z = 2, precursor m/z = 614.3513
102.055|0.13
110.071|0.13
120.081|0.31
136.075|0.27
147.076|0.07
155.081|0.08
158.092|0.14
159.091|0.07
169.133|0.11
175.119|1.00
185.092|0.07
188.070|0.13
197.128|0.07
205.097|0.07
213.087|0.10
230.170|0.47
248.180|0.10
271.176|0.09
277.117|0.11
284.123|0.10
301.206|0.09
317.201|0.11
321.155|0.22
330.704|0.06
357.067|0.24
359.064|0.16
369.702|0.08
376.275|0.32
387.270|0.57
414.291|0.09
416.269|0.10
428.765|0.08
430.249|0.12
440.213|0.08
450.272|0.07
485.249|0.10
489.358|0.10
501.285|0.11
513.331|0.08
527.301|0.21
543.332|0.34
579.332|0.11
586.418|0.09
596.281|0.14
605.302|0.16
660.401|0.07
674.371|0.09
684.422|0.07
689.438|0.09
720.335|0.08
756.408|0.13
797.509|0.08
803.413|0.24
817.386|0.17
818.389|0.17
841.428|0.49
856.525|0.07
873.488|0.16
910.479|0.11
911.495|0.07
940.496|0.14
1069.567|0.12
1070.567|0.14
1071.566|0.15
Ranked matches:
- (+229.16)-SVYFDVLR - secure, 99%
PTMs: a TMT 6/10/11-plex tag on the N-terminus | Monoisotopic mass: 1226.6862 Da | Precursor error: +1.5 ppm | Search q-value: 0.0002 | Neutral mass: 1226.688 Da | Order not fixed by the main ion series: F4-D5
Annotated peaks: {"Imm-F": 120.081, "Imm-Y": 136.075, "y1-NH3": 158.092, "y1": 175.119, "tag ion": 230.170, "y2-NH3": 271.176, "b1": 317.201, "y3": 387.270, "b2": 416.269, "b3": 579.332, "b5": 841.428, "y7": 911.495, "b6": 940.496}

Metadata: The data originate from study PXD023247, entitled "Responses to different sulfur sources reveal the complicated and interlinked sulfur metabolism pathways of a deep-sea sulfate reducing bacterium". Species: Oceanidesulfovibrio marinus. Experimental condition: run type: fraction series; strain: CS1; material: cells. Protein cleavage by trypsin. Instrument: Q Exactive Plus; fragmentation: HCD.